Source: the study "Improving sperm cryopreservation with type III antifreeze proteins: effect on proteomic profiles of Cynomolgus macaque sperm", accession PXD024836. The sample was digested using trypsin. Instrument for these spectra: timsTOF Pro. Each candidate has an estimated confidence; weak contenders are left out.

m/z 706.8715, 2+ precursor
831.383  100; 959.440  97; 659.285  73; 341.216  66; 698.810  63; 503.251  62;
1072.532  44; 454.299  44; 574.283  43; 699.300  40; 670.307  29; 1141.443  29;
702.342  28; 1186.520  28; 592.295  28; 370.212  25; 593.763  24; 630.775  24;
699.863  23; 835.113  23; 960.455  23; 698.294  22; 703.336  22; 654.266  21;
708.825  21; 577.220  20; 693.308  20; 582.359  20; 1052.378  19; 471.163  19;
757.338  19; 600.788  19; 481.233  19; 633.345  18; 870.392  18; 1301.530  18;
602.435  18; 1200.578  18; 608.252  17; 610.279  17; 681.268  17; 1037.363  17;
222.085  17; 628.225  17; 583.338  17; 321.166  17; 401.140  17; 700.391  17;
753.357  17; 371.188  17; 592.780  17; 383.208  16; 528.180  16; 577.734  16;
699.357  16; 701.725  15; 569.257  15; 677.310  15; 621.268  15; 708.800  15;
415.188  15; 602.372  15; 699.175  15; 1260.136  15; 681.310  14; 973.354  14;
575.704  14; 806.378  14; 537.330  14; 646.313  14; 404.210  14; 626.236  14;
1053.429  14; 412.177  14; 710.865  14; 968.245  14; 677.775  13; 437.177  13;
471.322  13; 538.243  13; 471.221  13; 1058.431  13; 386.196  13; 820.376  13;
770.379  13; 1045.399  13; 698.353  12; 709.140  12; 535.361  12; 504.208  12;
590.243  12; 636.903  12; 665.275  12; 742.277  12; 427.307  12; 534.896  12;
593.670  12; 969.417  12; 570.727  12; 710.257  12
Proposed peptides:
- LVQLQEQAEAQR, probability 99%
Elemental formula: C59H101N19O21; Monoisotopic mass: 1411.7419 Da; Explained intensity: 29%; Bonds covered: 7 of 11; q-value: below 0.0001
Labelled peaks: {"341.216": "b3", "371.188": "int(LQE)", "454.299": "b4", "471.221": "y8-H2O(2+)", "503.251": "y4", "574.283": "y5", "582.359": "b5", "592.295": "y10-NH3(2+)", "600.788": "y10(2+)", "698.353": "prec-NH3(2+)", "702.342": "y6", "831.383": "y7", "959.440": "y8", "1072.532": "y9", "1200.578": "y10"}